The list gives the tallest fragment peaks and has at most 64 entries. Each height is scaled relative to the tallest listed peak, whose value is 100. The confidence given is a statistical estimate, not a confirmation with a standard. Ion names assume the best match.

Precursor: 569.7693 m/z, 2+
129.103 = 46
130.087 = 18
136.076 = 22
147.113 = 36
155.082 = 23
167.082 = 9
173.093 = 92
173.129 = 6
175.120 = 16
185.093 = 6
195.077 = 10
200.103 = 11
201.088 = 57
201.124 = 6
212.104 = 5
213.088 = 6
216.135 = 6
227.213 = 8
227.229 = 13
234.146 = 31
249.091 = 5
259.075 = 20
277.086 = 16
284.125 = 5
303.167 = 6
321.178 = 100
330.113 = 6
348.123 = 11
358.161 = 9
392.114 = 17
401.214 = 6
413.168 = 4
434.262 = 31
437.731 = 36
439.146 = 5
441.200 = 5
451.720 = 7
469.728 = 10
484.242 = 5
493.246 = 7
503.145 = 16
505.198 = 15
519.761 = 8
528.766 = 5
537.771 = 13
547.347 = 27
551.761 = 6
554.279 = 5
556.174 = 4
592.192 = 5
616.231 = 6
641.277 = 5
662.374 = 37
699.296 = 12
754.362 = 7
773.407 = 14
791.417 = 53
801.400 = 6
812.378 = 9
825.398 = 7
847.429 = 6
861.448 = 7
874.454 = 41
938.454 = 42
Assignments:
* 147.113 = y1 +K
* 234.146 = y2 +S
* 321.178 = y3 +S
* 434.262 = y4 +I
* 547.347 = y5 +L
* 662.374 = y6 +D
* 791.417 = y7 +E
* 938.454 = y8 +M[+15.9949]
* 469.728 = y8++
* 201.088 = b2 +AE
* 348.123 = b3 +M[+15.9949]
* 592.192 = b5 +ED
* 129.103 = y1-H2O
* 130.087 = y1-NH3
* 216.135 = y2-H2O
* 303.167 = y3-H2O
* 773.407 = y7-H2O
* 874.454 = y8-CH4SO
* 437.731 = y8-CH4SO++
* 284.125 = b3-CH4SO
* 330.113 = b3-H2O
* 413.168 = b4-CH4SO
* 641.277 = b6-CH4SO
* 754.362 = b7-CH4SO
* 173.093 = a2
* 537.771 = precursor-CH4SO++
* 173.129 = internal IS-CO
* 201.124 = internal IS
* 249.091 = internal EM[+15.9949]-CO
* 259.075 = internal EM[+15.9949]-H2O
* 277.086 = internal EM[+15.9949]
* 358.161 = internal EDL
* 392.114 = internal M[+15.9949]ED
* 505.198 = internal M[+15.9949]EDL
Best match: AEM[+15.9949]EDLISSK [99%]
Formula: C46H79N11O20S
Calculated monoisotopic mass: 1137.5224 Da
Precursor error: +1.5 ppm
Matched intensity: 76%
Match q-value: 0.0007
Protein match: Myosin-10 isoform X1 (myh10, A0A8M3BA62)
Location: 1552-1561
Organism: Danio rerio

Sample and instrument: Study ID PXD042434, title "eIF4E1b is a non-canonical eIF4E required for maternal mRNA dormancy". Origin (species): Danio rerio. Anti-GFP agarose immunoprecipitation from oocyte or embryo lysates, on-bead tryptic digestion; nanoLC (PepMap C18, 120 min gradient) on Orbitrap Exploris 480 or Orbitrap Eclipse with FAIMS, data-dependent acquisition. Proteins were cut into peptides with trypsin. Acquired with HCD fragmentation.